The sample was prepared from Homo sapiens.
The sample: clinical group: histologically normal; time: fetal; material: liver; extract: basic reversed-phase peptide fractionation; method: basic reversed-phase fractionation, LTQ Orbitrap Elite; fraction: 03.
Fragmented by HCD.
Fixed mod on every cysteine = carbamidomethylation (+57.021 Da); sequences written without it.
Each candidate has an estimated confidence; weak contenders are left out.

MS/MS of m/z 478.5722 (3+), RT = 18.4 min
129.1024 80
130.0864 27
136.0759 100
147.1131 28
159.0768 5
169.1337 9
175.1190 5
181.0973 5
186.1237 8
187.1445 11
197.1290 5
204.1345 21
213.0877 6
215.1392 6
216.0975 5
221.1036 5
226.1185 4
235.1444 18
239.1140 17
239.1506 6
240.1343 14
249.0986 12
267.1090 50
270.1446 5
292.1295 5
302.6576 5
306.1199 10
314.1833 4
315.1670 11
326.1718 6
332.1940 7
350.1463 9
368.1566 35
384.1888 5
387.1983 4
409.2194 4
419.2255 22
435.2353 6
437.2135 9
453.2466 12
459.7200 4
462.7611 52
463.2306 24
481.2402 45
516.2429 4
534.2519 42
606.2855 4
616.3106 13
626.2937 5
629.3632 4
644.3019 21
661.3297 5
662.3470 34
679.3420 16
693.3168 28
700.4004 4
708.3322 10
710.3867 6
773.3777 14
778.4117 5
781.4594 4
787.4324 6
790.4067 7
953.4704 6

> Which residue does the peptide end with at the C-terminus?
K, lysine.

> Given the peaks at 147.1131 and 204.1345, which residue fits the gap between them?
Delta = 57.0214; match: glycine (G) (residue mass 57.0215).

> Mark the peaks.
- 136.0759: imm(Y)
- 129.1024: y1-H2O
- 267.1090: b2
- 481.2402: b4
- 534.2519: y5
- 368.1566: b3
- 662.3470: y6
- 147.1131: y1
- 130.0864: y1-NH3
- 463.2306: b4-H2O
- 419.2255: y4
- 204.1345: y2
- 644.3019: b5
- 239.1140: a2
- 773.3777: y7-NH3
- 616.3106: a5
- 249.0986: b2-H2O
- 453.2466: a4
- 187.1445: int. TL-CO
- 315.1670: y3-NH3
- 350.1463: b3-H2O
- 186.1237: y2-H2O
- 332.1940: y3
- 790.4067: y7
- 953.4704: y8
- 215.1392: int. TL
- 626.2937: b5-H2O
- 292.1295: int. YQ
- 197.1290: int. TL-H2O
- 216.0975: int. SQ
- 516.2429: y5-H2O
- 314.1833: y3-H2O

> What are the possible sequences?
HETLYQKDSQGK [near certain]

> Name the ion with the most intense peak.
What appears at m/z 136.0759 is imm(Y), namely the immonium ion of tyrosine.

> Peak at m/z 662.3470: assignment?
m/z 662.3470: y6, the last 6 residues (KDSQGK), charge 1+.